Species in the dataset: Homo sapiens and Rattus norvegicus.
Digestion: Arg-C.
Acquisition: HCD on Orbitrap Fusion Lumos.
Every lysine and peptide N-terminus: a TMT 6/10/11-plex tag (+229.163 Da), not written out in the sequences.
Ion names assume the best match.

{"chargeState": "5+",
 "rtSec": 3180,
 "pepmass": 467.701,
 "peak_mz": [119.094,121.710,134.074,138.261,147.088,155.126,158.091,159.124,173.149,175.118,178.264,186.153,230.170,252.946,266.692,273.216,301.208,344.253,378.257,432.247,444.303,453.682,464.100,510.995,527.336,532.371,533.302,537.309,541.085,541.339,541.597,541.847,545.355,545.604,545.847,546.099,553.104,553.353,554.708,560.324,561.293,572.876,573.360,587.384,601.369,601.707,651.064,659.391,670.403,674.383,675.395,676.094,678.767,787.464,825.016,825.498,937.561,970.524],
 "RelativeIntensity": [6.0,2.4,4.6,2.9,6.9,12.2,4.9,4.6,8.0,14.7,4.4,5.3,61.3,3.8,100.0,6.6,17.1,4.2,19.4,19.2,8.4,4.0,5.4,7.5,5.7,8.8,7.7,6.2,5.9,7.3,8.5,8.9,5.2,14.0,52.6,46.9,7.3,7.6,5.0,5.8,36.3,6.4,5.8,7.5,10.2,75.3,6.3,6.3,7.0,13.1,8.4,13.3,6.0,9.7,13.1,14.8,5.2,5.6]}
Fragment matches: y1 at 175.118, y2 at 532.371, y2(2+) at 266.692, y11(3+) at 678.767, b1 at 301.208, b2 at 432.247, b3 at 561.293, b4 at 674.383, b5 at 787.464, b10(3+) at 601.707, y1-NH3 at 158.091, a1 at 273.216, a3 at 533.302, precursor-H2O(5+) at 464.100, internal-SKD at 560.324, internal-VSKD at 659.391, intact tag at 230.170
Putative IDs:
1. AMELLKVSKDKR (prob. 0.99)
Share of listed intensity explained: 51%
Bond coverage: 7 of 11
Precursor neutral mass: 2333.469 Da